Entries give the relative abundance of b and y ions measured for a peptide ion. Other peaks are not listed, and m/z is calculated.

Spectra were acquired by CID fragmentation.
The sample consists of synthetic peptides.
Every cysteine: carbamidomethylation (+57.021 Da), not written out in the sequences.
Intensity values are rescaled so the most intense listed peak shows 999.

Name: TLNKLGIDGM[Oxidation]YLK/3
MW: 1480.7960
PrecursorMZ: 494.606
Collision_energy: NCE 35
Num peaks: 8
215.139 70 b2
371.676 20 y6^2
428.250 20 b8^2
577.318 30 y10^2
627.317 50 y5
634.339 999 y11^2
690.881 60 y12^2
742.344 60 y6

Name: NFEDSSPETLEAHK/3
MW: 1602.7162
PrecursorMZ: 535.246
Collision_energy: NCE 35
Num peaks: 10
262.119 80 b2
391.161 50 b3
462.743 30 y8^2
484.251 20 y4
506.188 40 b4
549.775 70 y10^2
607.288 290 y11^2
671.810 999 y12^2
729.313 20 b13^2
745.344 40 y13^2

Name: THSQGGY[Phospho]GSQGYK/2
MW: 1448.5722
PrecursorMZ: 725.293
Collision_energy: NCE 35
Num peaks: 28
239.114 290 b2
310.176 10 y2
326.146 80 b3
367.198 60 y3
434.653 10 b8^2
454.204 100 b4
478.169 20 b9^2
495.256 20 y4
511.226 60 b5
562.724 30 y10^2
568.247 30 b6
570.709 40 b11^2
582.288 10 y5
606.240 30 y11^2
639.310 210 y6
652.241 30 b12^2
674.770 200 y12^2
811.277 80 b7
868.299 40 b8
882.339 40 y7
939.361 140 y8
955.331 30 b9
996.382 519 y9
1083.389 40 b10
1124.441 40 y10
1140.411 30 b11
1211.473 999 y11
1303.474 140 b12

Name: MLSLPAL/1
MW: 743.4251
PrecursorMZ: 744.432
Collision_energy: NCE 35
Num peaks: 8
245.132 30 b2
300.192 999 y3
332.164 60 b3
413.276 110 y4
445.248 140 b4
500.308 120 y5
542.301 40 b5
613.392 320 y6

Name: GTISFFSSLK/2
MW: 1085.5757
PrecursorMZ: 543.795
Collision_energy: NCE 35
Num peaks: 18
159.076 10 b2
260.197 20 y2
272.160 30 b3
347.229 60 y3
359.193 400 b4
408.219 10 y7^2
434.261 160 y4
464.761 769 y8^2
506.261 220 b5
515.284 480 y9^2
581.329 729 y5
653.329 30 b6
728.398 999 y6
740.361 20 b7
815.430 689 y7
827.393 10 b8
928.514 130 y8
940.477 40 b9

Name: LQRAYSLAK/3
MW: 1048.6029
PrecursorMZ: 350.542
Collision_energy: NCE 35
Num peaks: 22
147.113 40 y1
166.121 20 y3^2
199.629 40 b3^2
209.637 30 y4^2
218.150 50 y2
235.148 60 b4^2
242.150 70 b2
291.168 20 y5^2
316.679 110 b5^2
331.234 100 y3
360.195 40 b6^2
398.251 30 b3
404.737 410 y7^2
416.737 30 b7^2
418.266 310 y4
452.256 60 b8^2
468.767 999 y8^2
469.288 450 b4
581.329 50 y5
632.352 20 b5
652.366 10 y6
719.383 20 b6

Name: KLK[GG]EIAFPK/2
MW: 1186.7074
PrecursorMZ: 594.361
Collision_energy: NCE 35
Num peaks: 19
242.186 20 b2
244.166 450 y2
391.234 150 y3
399.248 10 b6^2
462.271 70 y4
472.782 10 b7^2
473.771 40 y7^2
484.324 60 b3
521.308 60 b8^2
530.313 220 y8^2
575.355 140 y5
613.367 60 b4
704.398 150 y6
726.451 90 b5
797.488 180 b6
944.556 999 b7
946.536 180 y7
1041.609 10 b8
1059.620 190 y8